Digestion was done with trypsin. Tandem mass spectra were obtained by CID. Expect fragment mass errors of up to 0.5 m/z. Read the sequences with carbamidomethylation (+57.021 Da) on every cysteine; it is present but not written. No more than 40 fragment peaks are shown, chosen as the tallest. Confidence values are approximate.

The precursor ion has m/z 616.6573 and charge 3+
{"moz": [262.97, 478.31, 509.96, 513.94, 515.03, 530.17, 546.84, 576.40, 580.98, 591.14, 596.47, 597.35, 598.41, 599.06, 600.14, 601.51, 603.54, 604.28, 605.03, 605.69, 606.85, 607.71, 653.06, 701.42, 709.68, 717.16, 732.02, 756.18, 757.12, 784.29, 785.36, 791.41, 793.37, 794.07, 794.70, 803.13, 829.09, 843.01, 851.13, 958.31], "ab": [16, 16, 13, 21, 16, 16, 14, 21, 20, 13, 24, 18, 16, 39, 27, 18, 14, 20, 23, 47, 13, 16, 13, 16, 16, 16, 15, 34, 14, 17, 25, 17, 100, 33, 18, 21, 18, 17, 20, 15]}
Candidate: FDWDKVVEGDNIIGLK - 98%
PTMs: none
Calculated monoisotopic mass: 1846.9465 Da
Backbone bonds with an ion: 4 of 15
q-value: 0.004
Measured neutral mass: 1846.950 Da
Stretches of unproven order: W3-V6, V7-D10, N11-K16
Annotation:
- y14²⁺, 793.37
- b10²⁺, 596.47
- y15²⁺, 851.13
- b6, 791.41
- b2, 262.97